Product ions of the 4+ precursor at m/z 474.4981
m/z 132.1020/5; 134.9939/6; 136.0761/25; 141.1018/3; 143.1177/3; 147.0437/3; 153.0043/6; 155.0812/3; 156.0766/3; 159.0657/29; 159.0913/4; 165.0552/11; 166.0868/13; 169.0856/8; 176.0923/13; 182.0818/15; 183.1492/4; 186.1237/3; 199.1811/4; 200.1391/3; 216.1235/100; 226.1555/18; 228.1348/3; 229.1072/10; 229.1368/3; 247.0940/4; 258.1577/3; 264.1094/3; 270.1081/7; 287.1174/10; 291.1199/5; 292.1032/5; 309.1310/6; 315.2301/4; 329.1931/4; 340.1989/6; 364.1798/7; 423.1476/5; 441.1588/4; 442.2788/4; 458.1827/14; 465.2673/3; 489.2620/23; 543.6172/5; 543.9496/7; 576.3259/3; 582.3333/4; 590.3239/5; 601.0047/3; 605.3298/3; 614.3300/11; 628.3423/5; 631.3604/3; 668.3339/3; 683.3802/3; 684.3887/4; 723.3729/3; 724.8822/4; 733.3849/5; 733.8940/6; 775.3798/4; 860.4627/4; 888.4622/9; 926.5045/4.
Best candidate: TRAIEGM(ox)LPKNPLGNHM
Posterior probability: 90%
Chemical formula: C80H135N25O24S2
Precursor mass error: +4.2 ppm
Measured neutral mass: 1893.963 Da
Specificity: one end was not made by the enzyme
Residues the ladder does not order: T1-R2, E5-G6, P9-N11, P12-L13, G14-N15, H16-M17
Peak annotations:
- 258.1577: b_2
- 287.1174: y_2
- 329.1931: b_3
- 441.1588: y_4-NH3
- 442.2788: b_4
- 458.1827: y_4
- 605.3298: b_11-H2O(2+)
- 614.3300: b_11(2+)
- 628.3423: b_6
- 775.3798: b_7
- 860.4627: a_8
- 888.4622: b_8

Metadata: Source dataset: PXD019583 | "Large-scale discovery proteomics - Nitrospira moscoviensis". Source species: Nitrospira moscoviensis. For digestion, chymotrypsin was used. MS/MS acquired on Q Exactive.